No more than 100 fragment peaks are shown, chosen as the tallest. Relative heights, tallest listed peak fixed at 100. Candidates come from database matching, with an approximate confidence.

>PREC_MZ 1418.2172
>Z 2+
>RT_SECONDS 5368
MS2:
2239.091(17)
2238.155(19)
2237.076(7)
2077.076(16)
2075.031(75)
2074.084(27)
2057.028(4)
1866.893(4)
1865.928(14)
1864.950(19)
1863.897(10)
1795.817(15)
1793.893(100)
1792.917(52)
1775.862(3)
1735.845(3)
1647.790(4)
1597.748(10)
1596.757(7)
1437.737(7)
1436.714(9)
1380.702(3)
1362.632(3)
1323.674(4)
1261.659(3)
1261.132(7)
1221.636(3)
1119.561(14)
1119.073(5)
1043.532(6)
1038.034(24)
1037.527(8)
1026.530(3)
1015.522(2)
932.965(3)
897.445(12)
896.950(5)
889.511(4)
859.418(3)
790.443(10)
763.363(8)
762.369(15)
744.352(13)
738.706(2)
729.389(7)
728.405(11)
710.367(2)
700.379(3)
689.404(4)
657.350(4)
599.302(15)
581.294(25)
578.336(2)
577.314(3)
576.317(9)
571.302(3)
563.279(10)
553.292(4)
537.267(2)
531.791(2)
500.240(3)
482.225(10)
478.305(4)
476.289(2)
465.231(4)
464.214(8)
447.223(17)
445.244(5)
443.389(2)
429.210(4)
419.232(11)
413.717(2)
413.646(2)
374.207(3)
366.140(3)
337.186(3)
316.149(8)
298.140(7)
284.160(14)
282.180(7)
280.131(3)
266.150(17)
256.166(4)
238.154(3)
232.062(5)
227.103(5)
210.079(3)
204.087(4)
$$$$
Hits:
- (ac)-TTAPSVYPLAPVC(cam)GGTTGSSVTLGC(cam)LVK	0.90
Formula: C123H203N31O41S2
Share of listed intensity explained: 41%
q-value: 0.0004
Neutral mass: 2834.420 Da
Order taken from the database: T1-A3, P4-S5, P11-V12, G14-T16, T17-S20, G24-K28
Identified fragments: 227.103 b2-H2O, 266.150 internal-PSV-H2O, 282.180 internal-PLA, 284.160 internal-PSV, 298.140 b3-H2O, 316.149 b3, 374.207 internal-YPL, 445.244 internal-YPLA, 447.223 internal-PSVY, 478.305 internal-PLAPV, 482.225 b5-H2O, 500.240 b5, 576.317 y5, 581.294 b6-H2O, 599.302 b6, 689.404 y6, 710.367 y15-NH3^2+, 744.352 b7-H2O, 762.369 b7, 790.443 y7, 859.418 b8, 889.511 y8, 896.950 y18^2+, 1037.527 y21^2+, 1043.532 b10, 1119.073 y22^2+, 1221.636 y12, 1436.714 y15, 1596.757 y16, 1597.748 y16 M+1, 1775.862 y18-NH3, 1792.917 y18, 1863.897 y19, 2057.028 y21-NH3, 2074.084 y21

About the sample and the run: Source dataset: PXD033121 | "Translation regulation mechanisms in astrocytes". Material from Mus musculus was analysed. Proteolytic enzyme: trypsin. MS2 spectra: HCD, acquired on Q Exactive HF.